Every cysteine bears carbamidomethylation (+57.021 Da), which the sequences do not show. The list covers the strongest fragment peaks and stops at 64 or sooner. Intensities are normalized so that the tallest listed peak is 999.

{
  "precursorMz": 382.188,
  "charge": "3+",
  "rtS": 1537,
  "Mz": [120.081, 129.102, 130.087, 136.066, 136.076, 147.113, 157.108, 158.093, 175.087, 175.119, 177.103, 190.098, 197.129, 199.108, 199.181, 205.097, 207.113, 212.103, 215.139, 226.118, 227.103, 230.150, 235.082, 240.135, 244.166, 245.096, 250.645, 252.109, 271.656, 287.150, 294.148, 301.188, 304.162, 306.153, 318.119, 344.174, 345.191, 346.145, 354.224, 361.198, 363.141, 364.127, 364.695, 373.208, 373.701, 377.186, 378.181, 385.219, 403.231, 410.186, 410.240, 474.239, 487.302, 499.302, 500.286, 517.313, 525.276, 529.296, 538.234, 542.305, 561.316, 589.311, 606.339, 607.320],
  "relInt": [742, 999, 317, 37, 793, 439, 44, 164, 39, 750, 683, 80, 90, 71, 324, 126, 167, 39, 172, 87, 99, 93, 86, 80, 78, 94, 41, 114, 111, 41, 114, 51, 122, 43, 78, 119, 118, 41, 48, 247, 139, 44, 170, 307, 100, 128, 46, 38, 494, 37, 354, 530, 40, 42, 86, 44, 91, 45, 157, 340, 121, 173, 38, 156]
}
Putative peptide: LIENHPM[Oxidation]M[Oxidation]K
Est. probability: 0.90
Modified residues: oxidation on M7 and oxidation on M8
Share of listed intensity explained: 31%
Cleavages seen: 3 of 8
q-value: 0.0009
Organism: Treponema denticola
Neutral mass: 1143.542 Da
Assignments:
y1+ +K	147.11
y2+ +M[Oxidation]	294.15
y4+ +PM[Oxidation]	538.23
b5+	607.32
b5++	304.16
y1-H2O+	129.10
y1-NH3+	130.09
y2-CH4SO+	230.15
y3-CH4SO+	377.19
y4-CH4SO+	474.24
b5-H2O+	589.31
b6-NH3++	344.17
a2+	199.18

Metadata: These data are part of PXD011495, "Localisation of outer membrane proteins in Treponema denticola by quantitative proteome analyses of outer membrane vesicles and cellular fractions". Taxon: Treponema denticola ATCC 35405. Experimental condition: strain: ATCC 35405. Protein cleavage by trypsin. Instrument: Q Exactive; fragmentation: HCD.